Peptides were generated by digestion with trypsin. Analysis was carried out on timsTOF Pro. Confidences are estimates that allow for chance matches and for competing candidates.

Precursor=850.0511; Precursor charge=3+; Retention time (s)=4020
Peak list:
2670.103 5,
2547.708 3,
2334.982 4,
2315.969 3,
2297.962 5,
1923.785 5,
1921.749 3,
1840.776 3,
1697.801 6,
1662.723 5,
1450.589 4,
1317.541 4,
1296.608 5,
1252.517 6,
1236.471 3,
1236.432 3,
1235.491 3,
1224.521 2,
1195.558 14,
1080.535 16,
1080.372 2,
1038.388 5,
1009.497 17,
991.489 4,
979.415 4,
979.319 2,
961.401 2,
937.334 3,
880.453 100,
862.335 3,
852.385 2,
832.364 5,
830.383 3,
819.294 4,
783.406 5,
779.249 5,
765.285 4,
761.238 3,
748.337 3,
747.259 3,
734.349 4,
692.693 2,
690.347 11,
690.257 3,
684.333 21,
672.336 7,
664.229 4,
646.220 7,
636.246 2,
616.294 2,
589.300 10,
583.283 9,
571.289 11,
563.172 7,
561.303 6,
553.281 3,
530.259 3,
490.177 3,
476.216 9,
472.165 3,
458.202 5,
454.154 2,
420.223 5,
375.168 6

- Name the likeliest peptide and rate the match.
  TIC(+57.02)TLTC(+57.02)EGDTTDAEPVTYSWK [0.90]

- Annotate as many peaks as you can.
  880.453 y7, 684.333 y5, 1009.497 y8, 1080.535 y9, 1195.558 y10, 690.347 b6, 571.289 b5-18, 589.300 b5, 583.283 y4, 476.216 b4, 672.336 b6-18, 1252.517 b11, 561.303 a5, 375.168 b3, 420.223 y3, 1296.608 y11, 832.364 b7-18, 783.406 y6, 458.202 b4-18, 979.415 b8, 991.489 y8-18, 734.349 internal PVTYSW, 1450.589 b13-18, 2315.969 y20-18, 1840.776 y16-18, 748.337 y13-17^2+, 1224.521 a11, 961.401 b8-18

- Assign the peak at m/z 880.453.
  The ion y7 accounts for m/z 880.453: the last 7 residues (PVTYSWK), charge 1+.